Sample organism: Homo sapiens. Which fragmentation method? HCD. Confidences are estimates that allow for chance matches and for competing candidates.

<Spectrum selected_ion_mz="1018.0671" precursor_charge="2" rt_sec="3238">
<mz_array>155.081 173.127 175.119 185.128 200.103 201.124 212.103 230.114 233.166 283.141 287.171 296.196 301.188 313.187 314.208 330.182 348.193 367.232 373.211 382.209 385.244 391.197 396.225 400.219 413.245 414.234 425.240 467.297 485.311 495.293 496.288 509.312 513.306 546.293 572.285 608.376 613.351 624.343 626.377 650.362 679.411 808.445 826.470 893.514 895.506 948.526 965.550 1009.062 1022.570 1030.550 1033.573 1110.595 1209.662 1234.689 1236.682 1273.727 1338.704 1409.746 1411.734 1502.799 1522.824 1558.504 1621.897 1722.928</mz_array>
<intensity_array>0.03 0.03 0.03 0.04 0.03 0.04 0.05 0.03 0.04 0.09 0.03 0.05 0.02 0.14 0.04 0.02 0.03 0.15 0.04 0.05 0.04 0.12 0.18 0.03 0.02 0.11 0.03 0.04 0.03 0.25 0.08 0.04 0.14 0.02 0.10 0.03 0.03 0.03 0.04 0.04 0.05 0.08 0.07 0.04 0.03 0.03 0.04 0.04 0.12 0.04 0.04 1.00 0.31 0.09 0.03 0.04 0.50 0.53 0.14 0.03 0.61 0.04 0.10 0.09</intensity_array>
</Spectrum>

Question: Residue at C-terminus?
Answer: R (arginine).

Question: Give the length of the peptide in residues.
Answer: 18 residues long.

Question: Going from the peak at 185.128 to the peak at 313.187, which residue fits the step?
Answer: The gap comes to 128.059. The residue that fits is glutamine (Q), residue mass 128.059.

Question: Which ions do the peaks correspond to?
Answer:
internal TV-CO	173.13
y1	175.12
b2	185.13
internal AQ	200.10
internal TV	201.12
internal QT-H2O	212.10
internal QT	230.11
internal TVL-H2O	296.20
b3	313.19
internal TVL	314.21
internal TVLA	385.24
b4-H2O	396.23
internal AQTV	400.22
b4	414.23
a5	485.31
b5-H2O	495.29
b5	513.31
y4	572.29
b6-H2O	608.38
b7-H2O	679.41
b8	826.47
precursor-H2O++	1009.06
y9	1110.60
y10	1209.66
y11	1338.70
y12	1409.75
y13	1522.82
y14	1621.90
y15	1722.93

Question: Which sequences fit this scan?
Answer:
1. LAQTVLAEVPTQLVSYFR | 99%

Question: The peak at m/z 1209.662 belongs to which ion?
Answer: The signal at m/z 1209.662 is annotated y10: the last 10 residues (VPTQLVSYFR), charge 1+.

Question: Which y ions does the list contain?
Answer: y1, y4, y9, y10, y11, y12, y13, y14 and y15.

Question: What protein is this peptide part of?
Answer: Copine-1 (CPNE1, Q99829), residues 497 to 514.

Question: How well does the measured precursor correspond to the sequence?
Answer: The calculated m/z is 1018.0648, so the error is +2.3 ppm.